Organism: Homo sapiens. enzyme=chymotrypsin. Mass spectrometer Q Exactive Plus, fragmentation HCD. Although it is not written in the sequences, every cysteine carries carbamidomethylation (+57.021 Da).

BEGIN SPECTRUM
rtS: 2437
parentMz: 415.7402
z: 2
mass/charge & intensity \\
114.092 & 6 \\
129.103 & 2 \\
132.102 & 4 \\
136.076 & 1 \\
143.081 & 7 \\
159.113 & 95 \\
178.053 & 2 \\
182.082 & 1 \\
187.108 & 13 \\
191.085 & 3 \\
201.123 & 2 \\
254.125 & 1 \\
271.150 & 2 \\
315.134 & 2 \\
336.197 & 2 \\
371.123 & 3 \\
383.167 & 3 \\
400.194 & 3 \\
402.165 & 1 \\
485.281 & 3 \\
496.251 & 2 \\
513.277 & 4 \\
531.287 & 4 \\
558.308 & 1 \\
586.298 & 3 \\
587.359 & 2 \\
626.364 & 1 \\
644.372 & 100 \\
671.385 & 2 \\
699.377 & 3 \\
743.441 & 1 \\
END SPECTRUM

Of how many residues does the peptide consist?
The peptide is 8 residues long.

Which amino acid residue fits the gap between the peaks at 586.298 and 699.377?
Here the gap is 113.079, a match for leucine or isoleucine (L/I) with its residue mass of 113.084.

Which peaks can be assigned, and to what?
132.102 y1, 644.372 y6, 743.441 y7, 187.108 b2, 586.298 b6, 699.377 b7, 114.092 y1-H2O, 626.364 y6-H2O, 159.113 a2, 671.385 a7, 271.150 int. GGR, 400.194 int. GGRE

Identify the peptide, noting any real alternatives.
{"SVGGREIL": "very high, 98%"}

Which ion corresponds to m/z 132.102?
What appears at m/z 132.102 is y1, namely the last residue (L), charge 1+.